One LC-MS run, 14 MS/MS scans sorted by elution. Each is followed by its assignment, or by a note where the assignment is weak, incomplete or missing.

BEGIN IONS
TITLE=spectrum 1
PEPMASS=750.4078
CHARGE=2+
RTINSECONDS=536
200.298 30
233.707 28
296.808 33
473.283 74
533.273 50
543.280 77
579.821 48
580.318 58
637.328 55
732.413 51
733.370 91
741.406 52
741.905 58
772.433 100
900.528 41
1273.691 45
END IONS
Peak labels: 543.280: y(5), 772.433: y(7), 900.528: y(8), 637.328: y(11)^2+, 741.406: parent-H2O^2+, 741.905: parent-NH3^2+
Assignment: LLDEEKTKPAAER (90%)

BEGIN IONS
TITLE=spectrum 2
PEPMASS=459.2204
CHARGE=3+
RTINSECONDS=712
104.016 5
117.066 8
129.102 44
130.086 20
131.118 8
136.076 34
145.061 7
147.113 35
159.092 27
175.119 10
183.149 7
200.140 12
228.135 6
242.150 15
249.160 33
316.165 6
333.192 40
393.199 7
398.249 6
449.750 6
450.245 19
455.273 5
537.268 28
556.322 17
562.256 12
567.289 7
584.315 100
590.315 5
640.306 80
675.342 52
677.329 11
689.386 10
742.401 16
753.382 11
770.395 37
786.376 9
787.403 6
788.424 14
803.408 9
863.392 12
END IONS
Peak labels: 147.113: y(1), 863.392: y(7), 537.268: y(9)^2+, 145.061: b(2), 129.102: y(1)-H2O, 130.086: y(1)-NH3, 117.066: a(2), 136.076: immonium Y
Assignment: SGSAPITHYDAEK (90%)
Looks chimeric with: RIQGEWK, 2+, precursor 458.75. Ions: 333.192: y(2), 398.249: b(3), 455.273: b(4), 584.315: b(5), 770.395: b(6)

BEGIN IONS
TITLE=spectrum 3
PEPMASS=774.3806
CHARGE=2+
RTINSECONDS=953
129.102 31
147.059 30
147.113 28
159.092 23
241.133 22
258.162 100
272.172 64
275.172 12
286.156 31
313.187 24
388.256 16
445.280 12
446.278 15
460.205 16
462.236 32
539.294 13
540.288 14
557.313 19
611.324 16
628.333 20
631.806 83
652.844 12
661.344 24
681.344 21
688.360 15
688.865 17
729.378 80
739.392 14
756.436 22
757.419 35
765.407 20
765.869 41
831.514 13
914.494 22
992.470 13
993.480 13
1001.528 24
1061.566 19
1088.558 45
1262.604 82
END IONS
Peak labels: 147.113: y(1), 275.172: y(2), 388.256: y(3), 729.378: y(6), 914.494: y(8), 1001.528: y(9), 1088.558: y(10), 1262.604: y(11), 631.806: y(11)^2+, 681.344: y(12)^2+, 286.156: b(2), 460.205: b(3), 129.102: y(1)-H2O, 258.162: a(2), 765.869: parent-NH3^2+, 159.092: immonium W
Assignment: WVC[+71.0371]SSGKPEDLQK (90%)

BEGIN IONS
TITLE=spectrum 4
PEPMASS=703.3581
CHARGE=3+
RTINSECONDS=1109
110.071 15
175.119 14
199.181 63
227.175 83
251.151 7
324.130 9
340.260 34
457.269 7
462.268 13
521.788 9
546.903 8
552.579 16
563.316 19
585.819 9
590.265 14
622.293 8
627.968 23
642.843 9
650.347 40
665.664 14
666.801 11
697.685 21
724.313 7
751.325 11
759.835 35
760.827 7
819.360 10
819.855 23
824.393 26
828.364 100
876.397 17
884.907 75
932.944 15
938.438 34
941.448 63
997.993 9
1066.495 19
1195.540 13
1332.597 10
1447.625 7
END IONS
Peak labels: 175.119: y(1), 462.268: y(4), 563.316: y(5), 650.347: y(6), 824.393: y(7), 938.438: y(8), 1066.495: y(9), 1195.540: y(10), 1332.597: y(11), 666.801: y(11)^2+, 1447.625: y(12), 724.313: y(12)^2+, 759.835: y(13)^2+, 828.364: y(14)^2+, 884.907: y(15)^2+, 941.448: y(16)^2+, 627.968: y(16)^3+, 997.993: y(17)^2+, 665.664: y(17)^3+, 227.175: b(2), 340.260: b(3), 457.269: b(8)^2+, 521.788: b(9)^2+, 585.819: b(10)^2+, 642.843: b(11)^2+, 751.325: y(13)-NH3^2+, 819.360: y(14)-H2O^2+, 819.855: y(14)-NH3^2+, 876.397: y(15)-NH3^2+, 932.944: y(16)-NH3^2+, 199.181: a(2), 697.685: parent-NH3^3+, 251.151: internal-LH, 324.130: internal-HAD, 110.071: immonium H
Assignment: LLILHADHEQNC[+71.0371]STSTVR (90%)

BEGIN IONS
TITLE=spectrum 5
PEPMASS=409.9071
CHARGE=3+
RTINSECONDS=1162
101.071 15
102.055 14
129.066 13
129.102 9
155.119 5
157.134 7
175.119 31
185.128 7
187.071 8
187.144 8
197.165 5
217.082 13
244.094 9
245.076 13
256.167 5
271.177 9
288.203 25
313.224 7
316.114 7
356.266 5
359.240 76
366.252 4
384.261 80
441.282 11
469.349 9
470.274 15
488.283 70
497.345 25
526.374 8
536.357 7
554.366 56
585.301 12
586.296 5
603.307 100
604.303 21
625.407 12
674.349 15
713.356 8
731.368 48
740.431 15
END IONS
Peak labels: 175.119: y(1), 288.203: y(2), 359.240: y(3), 488.283: y(4), 603.307: y(5), 674.349: y(6), 731.368: y(7), 313.224: b(3), 384.261: b(4), 497.345: b(5), 554.366: b(6), 625.407: b(7), 740.431: b(8), 271.177: y(2)-NH3, 470.274: y(4)-H2O, 585.301: y(5)-H2O, 713.356: y(7)-H2O, 366.252: b(4)-H2O, 536.357: b(6)-H2O, 356.266: a(4), 469.349: a(5), 526.374: a(6), 101.071: internal-GA-CO, 129.066: internal-GA, 157.134: internal-AL-CO, 185.128: internal-AL, 187.071: internal-AD, 217.082: internal-DE-CO, 244.094: internal-GAD, 245.076: internal-DE, 256.167: internal-ALA, 316.114: internal-ADE, 102.055: immonium E
Assignment: KALAIGADEAIR (99%)

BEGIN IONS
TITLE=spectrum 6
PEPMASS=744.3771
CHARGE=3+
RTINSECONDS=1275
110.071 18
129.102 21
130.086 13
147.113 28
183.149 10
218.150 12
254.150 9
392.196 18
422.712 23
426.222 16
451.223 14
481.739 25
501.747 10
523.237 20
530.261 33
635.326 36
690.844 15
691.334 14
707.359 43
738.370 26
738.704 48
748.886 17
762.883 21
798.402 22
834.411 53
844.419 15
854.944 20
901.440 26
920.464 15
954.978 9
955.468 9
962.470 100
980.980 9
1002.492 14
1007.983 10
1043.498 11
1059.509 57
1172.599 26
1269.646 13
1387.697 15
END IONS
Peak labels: 147.113: y(1), 218.150: y(2), 392.196: y(3), 523.237: y(4), 707.359: y(6), 844.419: y(7), 422.712: y(7)^2+, 901.440: y(8), 451.223: y(8)^2+, 1002.492: y(9), 501.747: y(9)^2+, 1269.646: y(12), 635.326: y(12)^2+, 834.411: b(7), 962.470: b(8), 481.739: b(8)^2+, 530.261: b(9)^2+, 1172.599: b(10), 1387.697: b(13), 762.883: b(14)^2+, 798.402: b(15)^2+, 854.944: b(16)^2+, 920.464: b(17)^2+, 129.102: y(1)-H2O, 130.086: y(1)-NH3, 690.844: y(13)-NH3^2+, 254.150: b(3)-H2O, 738.370: parent-H2O^3+, 738.704: parent-NH3^3+, 110.071: immonium H
Assignment: ASIYRQDQPLGTGHAIMC[+71.0371]AK (90%)

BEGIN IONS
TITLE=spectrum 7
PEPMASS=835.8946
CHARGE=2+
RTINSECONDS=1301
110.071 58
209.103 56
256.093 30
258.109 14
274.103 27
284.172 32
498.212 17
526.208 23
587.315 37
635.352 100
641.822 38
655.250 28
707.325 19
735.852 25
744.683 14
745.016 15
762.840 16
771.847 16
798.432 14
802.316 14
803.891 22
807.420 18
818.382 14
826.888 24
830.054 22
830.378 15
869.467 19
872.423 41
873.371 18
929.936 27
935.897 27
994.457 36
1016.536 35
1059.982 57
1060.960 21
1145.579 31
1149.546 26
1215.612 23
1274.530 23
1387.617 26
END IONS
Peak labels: 284.172: y(2), 798.432: y(6), 869.467: y(7), 1016.536: y(8), 1145.579: y(9), 641.822: y(10)^2+, 735.852: y(12)^2+, 258.109: b(3), 526.208: b(5), 655.250: b(6), 802.316: b(7), 1274.530: b(11), 1387.617: b(12), 762.840: b(13)^2+, 498.212: a(5), 826.888: parent-H2O^2+, 110.071: immonium H
Assignment: AEGMHEFAC[+71.0371]VQLHK (90%)

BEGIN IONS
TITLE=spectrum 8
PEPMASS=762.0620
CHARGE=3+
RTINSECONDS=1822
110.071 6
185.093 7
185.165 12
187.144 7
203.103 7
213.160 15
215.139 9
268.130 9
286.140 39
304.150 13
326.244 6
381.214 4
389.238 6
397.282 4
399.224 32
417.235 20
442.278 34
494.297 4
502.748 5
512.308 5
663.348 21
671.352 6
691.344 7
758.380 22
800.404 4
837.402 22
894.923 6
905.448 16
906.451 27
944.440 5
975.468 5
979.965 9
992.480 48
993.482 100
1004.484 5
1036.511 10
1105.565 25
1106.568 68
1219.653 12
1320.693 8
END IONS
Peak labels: 663.348: y(6), 800.404: y(7), 1004.484: y(9), 502.748: y(9)^2+, 837.402: y(15)^2+, 894.923: y(16)^2+, 944.440: y(17)^2+, 979.965: y(18)^2+, 1036.511: y(19)^2+, 691.344: y(19)^3+, 213.160: b(2), 326.244: b(3), 397.282: b(4), 185.165: a(2), 286.140: internal-AVD, 399.224: internal-LAVD, 110.071: immonium H
Assignment: VLLAVDPDKDVDGFHPTNFGK (90%)
Looks chimeric with: TTTIISFSNDPVAR, 2+, precursor 761.40. Ions: 203.103: b(2), 304.150: b(3), 417.235: b(4), 442.278: y(4), 671.352: y(6), 758.380: y(7), 905.448: y(8), 992.480: y(9), 1105.565: y(10)

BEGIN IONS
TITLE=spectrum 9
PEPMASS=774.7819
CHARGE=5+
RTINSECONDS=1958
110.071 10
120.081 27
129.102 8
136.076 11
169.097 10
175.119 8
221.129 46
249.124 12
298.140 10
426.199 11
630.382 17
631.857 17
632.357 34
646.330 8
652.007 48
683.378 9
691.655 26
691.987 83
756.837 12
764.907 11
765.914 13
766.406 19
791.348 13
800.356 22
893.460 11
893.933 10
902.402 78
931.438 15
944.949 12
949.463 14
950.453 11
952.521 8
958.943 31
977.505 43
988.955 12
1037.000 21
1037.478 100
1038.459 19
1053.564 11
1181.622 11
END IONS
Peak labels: 630.382: y(6), 952.521: y(9), 1053.564: y(10), 1181.622: y(11), 683.378: y(13)^2+, 764.907: y(14)^2+, 893.460: y(16)^2+, 977.505: y(18)^2+, 652.007: y(18)^3+, 756.837: b(13)^2+, 800.356: b(14)^2+, 902.402: b(16)^2+, 958.943: b(17)^2+, 129.102: y(1)-H2O, 791.348: b(14)-H2O^2+, 169.097: internal-PA, 298.140: internal-PAE, 426.199: internal-PAEQ, 110.071: immonium H, 120.081: immonium F, 136.076: immonium Y
Assignment: HQGFNVLHPM(+15.99)GYDSFGLPAEQYAIQTGQHPAITTK (70%) / HQGFNVLH(+15.99)PMGYDSFGLPAEQYAIQTGQHPAITTK (10%) / H(+15.99)QGFNVLHPMGYDSFGLPAEQYAIQTGQHPAITTK (10%)
Too few site-determining ions to place the modification firmly.

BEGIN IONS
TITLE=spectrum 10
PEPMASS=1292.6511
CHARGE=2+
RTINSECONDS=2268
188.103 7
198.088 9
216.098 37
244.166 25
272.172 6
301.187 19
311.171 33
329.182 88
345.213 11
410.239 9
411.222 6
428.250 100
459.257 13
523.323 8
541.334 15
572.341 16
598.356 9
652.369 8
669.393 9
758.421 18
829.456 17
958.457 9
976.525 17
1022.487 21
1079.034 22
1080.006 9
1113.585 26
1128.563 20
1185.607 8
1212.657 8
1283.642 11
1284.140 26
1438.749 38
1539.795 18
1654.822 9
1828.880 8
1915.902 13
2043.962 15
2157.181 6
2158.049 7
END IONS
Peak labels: 244.166: y(2), 345.213: y(3), 459.257: y(4), 572.341: y(5), 758.421: y(6), 829.456: y(7), 976.525: y(8), 1113.585: y(9), 1212.657: y(10), 1438.749: y(12), 1539.795: y(13), 1654.822: y(14), 1828.880: y(15), 1915.902: y(16), 958.457: y(16)^2+, 2043.962: y(18), 1022.487: y(18)^2+, 1079.034: y(19)^2+, 1128.563: y(20)^2+, 216.098: b(2), 329.182: b(3), 428.250: b(4), 541.334: b(5), 598.356: b(6), 669.393: b(7), 198.088: b(2)-H2O, 311.171: b(3)-H2O, 410.239: b(4)-H2O, 411.222: b(4)-NH3, 523.323: b(5)-H2O, 652.369: b(7)-NH3, 188.103: a(2), 301.187: a(3), 1283.642: parent-H2O^2+, 1284.140: parent-NH3^2+
Assignment: NTIVIGASC[+71.0371]DTPEVHFAWLNTPK (90%)

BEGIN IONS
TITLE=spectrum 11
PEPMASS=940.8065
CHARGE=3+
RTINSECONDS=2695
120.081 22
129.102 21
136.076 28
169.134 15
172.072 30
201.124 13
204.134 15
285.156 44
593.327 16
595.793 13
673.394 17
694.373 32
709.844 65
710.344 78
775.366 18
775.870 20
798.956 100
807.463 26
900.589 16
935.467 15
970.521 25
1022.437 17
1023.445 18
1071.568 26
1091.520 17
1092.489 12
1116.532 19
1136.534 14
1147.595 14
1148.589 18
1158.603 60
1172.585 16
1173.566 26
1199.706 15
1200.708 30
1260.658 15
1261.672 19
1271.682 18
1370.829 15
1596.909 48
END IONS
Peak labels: 593.327: y(6), 694.373: y(7), 807.463: y(8), 970.521: y(9), 1071.568: y(10), 1158.603: y(11), 1271.682: y(12), 1091.520: b(10), 595.793: b(11)^2+, 709.844: b(13)^2+, 775.366: b(14)^2+, 129.102: y(1)-H2O, 1173.566: b(11)-NH3, 136.076: immonium Y, 710.344: b(13)^2+ M+1, 775.870: b(14)^2+ M+1
Assignment: TPANTEKDAYVLDMISTYLTSGKSSK (90%)

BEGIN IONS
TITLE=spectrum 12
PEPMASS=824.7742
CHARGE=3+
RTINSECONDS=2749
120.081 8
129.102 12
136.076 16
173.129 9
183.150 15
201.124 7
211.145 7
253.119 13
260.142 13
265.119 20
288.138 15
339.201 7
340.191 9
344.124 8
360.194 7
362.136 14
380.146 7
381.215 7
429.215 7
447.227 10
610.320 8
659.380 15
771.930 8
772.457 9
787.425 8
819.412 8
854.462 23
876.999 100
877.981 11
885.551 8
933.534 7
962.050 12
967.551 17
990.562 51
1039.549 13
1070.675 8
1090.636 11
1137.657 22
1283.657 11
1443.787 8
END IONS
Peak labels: 381.215: y(3), 854.462: y(8), 967.551: y(9), 1137.657: y(11), 288.138: b(2), 129.102: y(1)-H2O, 201.124: y(2)-NH3, 260.142: a(2), 340.191: internal-PIE, 136.076: immonium Y
Assignment: LC[+71.0371]PIETPEGPNIGLISSLSVYAK (60%) / another sequence or form (40%)
Looks chimeric with: EYSIGGIPIVDEEGKLIGIVTNR, 3+, precursor 824.79. Ions: 380.146: b(3), 885.551: y(8), 1070.675: y(10), 1443.787: y(13)

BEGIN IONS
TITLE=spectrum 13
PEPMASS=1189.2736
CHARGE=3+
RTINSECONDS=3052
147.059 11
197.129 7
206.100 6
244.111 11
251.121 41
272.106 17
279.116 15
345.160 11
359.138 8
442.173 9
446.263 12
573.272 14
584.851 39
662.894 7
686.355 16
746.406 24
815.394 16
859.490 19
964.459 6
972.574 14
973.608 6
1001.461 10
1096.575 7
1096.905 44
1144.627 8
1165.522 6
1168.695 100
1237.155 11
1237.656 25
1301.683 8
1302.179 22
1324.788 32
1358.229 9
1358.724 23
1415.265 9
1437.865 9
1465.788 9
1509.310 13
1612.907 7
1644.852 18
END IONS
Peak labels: 446.263: y(4), 746.406: y(7), 859.490: y(8), 972.574: y(9), 1168.695: y(11), 584.851: y(11)^2+, 1324.788: y(13), 662.894: y(13)^2+, 1437.865: y(14), 1237.155: y(23)^2+, 1301.683: y(24)^2+, 1358.229: y(25)^2+, 1096.575: y(30)^3+, 279.116: b(2), 964.459: b(8), 251.121: a(2), 197.129: internal-VP, 244.111: internal-PC[+71.0371]-CO, 272.106: internal-PC[+71.0371], 345.160: internal-C[+71.0371]IG, 359.138: internal-PC[+71.0371]S, 573.272: internal-PC[+71.0371]STL, 686.355: internal-PC[+71.0371]STLL, 1237.656: y(23)^2+ M+1, 1302.179: y(24)^2+ M+1, 1358.724: y(25)^2+ M+1
Assignment: MFPC[+71.0371]STLLEGEYGLNDLC[+71.0371]IGVPVILGKDGIEK (90%)

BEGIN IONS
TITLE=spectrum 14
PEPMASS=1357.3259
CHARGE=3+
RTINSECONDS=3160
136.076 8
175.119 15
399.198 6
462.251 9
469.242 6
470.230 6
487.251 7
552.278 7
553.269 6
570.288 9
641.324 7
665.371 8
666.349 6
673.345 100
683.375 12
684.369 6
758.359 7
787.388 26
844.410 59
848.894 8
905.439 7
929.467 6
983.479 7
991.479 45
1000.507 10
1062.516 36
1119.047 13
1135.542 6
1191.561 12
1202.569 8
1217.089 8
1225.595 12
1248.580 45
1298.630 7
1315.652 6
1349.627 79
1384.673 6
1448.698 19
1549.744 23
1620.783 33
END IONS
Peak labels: 175.119: y(1), 462.251: y(3), 673.345: y(5), 787.388: y(6), 844.410: y(7), 991.479: y(8), 1062.516: y(9), 1191.561: y(10), 1248.580: y(11), 1349.627: y(12), 1448.698: y(13), 1549.744: y(14), 1620.783: y(15), 487.251: b(5), 929.467: b(9), 1000.507: b(10), 1202.569: b(12), 1315.652: b(13), 469.242: b(5)-H2O, 470.230: b(5)-NH3, 570.288: b(6)-H2O, 683.375: b(7)-H2O, 983.479: b(10)-NH3, 1298.630: b(13)-NH3, 1384.673: b(14)-H2O, 399.198: internal-NANV, 136.076: immonium Y
Assignment: TLNGTTINNASDLSMYLLENANVATVTGEAFGNPNC[+71.0371]IR (90%)

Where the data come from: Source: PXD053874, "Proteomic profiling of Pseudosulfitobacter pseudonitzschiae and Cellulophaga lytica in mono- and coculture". Organisms in this study: Cellulophaga lytica and Pseudosulfitobacter pseudonitzschiae. Recorded for this sample: material: cells from agar colonies; medium: RMAR agar (1.2% agar). Protease for the digest: trypsin. Run on Orbitrap Exploris 480, fragmented with HCD.